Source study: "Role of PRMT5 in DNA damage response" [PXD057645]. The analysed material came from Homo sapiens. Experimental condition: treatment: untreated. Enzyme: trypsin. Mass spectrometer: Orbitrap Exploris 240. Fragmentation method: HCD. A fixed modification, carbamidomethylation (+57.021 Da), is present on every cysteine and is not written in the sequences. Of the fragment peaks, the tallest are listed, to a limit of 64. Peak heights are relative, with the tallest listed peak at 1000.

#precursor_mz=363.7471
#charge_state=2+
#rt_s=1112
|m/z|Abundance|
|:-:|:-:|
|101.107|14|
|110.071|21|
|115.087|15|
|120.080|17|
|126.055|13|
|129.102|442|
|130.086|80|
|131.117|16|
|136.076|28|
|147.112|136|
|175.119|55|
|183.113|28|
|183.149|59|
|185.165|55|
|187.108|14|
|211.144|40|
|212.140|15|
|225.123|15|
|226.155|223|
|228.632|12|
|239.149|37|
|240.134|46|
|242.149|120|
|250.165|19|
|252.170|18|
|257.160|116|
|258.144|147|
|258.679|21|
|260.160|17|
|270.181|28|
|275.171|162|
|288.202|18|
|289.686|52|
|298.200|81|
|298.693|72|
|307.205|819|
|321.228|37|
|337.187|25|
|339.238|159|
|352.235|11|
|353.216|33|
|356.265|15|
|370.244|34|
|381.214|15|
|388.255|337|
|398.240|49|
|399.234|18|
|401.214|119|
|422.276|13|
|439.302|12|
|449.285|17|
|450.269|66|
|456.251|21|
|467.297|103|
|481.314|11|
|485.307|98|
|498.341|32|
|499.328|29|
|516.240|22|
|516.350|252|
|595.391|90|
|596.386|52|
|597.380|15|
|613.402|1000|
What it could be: no confident match
Neutral mass: 725.480 Da